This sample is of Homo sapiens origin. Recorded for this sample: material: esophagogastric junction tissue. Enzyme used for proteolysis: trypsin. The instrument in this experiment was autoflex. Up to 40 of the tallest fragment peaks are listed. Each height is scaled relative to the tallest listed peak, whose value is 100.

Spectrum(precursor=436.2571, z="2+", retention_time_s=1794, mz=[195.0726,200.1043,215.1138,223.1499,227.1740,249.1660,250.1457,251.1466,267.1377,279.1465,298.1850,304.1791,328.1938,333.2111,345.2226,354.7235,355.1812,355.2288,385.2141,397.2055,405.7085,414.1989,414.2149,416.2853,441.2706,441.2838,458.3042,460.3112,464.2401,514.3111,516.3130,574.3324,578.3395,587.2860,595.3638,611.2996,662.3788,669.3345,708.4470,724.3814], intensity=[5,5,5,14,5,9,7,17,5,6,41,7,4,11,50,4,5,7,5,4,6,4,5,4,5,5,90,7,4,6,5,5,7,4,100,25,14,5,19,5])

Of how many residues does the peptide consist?
A total of 7 residues.

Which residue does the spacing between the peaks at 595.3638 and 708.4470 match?
The residue matching the gap of 113.0832 is leucine or isoleucine (L/I), residue mass 113.0841.

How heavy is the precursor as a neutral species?
Result 870.500 Da; calc: (m/z − 1.00728) × 2.

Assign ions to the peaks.
345.22	y(3)
458.30	y(4)
595.36	y(5)
298.19	y(5)++
708.45	y(6)
354.72	y(6)++
414.21	b(3)
215.11	y(2)-NH3
328.19	y(3)-NH3
441.28	y(4)-NH3
578.34	y(5)-NH3
227.17	int. IL
251.15	int. IH

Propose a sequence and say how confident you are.
YIHILGR
ID confidence: 95%
Not ruled out: none found